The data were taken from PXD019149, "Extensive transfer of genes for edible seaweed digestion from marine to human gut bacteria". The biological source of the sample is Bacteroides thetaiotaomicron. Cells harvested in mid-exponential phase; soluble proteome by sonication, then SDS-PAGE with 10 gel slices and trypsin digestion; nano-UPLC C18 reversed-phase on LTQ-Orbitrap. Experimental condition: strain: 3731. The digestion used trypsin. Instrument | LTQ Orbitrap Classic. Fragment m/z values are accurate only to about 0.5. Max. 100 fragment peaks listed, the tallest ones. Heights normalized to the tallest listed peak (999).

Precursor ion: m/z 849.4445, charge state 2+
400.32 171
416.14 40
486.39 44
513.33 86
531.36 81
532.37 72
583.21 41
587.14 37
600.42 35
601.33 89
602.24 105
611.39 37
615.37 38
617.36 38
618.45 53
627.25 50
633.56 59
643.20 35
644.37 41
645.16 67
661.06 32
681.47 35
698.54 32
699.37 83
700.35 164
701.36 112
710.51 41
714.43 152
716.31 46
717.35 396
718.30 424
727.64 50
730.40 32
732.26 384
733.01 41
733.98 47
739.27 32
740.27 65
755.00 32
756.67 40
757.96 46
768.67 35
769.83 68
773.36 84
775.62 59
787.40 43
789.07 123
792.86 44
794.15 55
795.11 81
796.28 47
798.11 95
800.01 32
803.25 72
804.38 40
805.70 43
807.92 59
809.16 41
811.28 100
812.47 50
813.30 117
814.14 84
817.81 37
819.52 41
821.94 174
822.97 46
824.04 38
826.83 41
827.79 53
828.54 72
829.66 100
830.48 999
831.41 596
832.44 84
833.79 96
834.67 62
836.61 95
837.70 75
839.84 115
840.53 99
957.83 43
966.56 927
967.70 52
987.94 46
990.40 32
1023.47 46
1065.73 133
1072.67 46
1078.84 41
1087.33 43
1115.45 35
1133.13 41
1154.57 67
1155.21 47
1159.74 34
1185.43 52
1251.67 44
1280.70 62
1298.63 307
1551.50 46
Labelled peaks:
  400.32 y4
  513.33 y5
  615.37 b6-H2O
  714.43 b7-H2O
  732.26 b7
  811.28 b8-H2O
  812.47 b8-H2O 13C
  840.53 precursor-H2O^2
  966.56 y9
  967.70 y9 13C
  1065.73 y10
  1185.43 b11
  1251.67 y12
  1280.70 b12-H2O
  1298.63 b12
First choice: LMDSGEVPENILPGVK (very high)
PTMs: none; Formula: C74H124N18O25S; Theoretical neutral mass: 1696.8706 Da; Observed mass: 1696.874 Da